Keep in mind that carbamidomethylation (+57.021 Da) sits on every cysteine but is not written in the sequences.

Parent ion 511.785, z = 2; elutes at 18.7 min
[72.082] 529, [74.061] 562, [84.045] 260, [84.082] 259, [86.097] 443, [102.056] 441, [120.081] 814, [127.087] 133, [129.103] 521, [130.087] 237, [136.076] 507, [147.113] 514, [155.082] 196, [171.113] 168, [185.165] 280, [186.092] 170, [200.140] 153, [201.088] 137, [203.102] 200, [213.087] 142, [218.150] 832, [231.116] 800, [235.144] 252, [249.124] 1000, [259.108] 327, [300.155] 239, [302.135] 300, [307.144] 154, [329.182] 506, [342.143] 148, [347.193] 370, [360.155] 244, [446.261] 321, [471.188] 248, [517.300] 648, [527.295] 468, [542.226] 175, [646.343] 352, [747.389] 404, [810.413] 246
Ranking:
1. VLGPEPSAPR | 60%
Observed mass: 1021.555 Da
Fragment ions:
72.082  immonium V
84.045  immonium E-18
86.097  immonium L/I
102.056  immonium E
185.165  a2
527.295  y5
810.413  y8

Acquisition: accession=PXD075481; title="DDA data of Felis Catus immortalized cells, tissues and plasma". This one is from Felis catus. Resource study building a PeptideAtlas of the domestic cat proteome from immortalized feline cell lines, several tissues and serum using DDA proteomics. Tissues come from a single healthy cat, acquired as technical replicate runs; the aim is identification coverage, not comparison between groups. Recorded for this sample: material: brain tissue; health: healthy. The proteins underwent trypsin digestion. Instrument used: Q Exactive HF. Fragmentation used: HCD.